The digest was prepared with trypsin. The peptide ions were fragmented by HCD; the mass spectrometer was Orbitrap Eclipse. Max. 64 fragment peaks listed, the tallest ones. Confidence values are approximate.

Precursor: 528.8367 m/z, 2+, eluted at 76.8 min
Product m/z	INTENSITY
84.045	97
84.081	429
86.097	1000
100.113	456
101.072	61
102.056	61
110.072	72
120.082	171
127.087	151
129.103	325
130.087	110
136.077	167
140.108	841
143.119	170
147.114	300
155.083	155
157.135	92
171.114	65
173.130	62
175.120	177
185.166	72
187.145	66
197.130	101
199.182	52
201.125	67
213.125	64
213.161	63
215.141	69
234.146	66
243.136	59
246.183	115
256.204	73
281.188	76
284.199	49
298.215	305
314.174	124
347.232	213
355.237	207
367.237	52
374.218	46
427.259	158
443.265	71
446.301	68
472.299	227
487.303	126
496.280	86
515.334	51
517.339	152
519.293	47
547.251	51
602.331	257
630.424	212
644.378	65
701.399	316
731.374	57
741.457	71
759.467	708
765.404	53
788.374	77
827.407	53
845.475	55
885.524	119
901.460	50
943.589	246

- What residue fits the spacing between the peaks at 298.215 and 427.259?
  The step is 129.044; glutamate (E) has residue mass 129.043 and matches it.

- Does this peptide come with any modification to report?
  Yes, record propionylation on K2.

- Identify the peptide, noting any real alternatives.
  * IK[Propionyl]EIAVTVK (90%)

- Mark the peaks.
  imm(E-H2O) 84.05
imm(K-NH3) 84.08
imm(L/I) 86.10
imm(E) 102.06
y1-H2O 129.10
y1-NH3 130.09
y1 147.11
y4-NH3++ 215.14
y2 246.18
b2-NH3 281.19
internal IAV 284.20
b2 298.22
internal EIA 314.17
y3 347.23
b3 427.26
y4 446.30
y8++ 472.30
y5 517.34
y6 630.42
y7-H2O 741.46
y7 759.47
y8 943.59

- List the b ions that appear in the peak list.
  b2 and b3.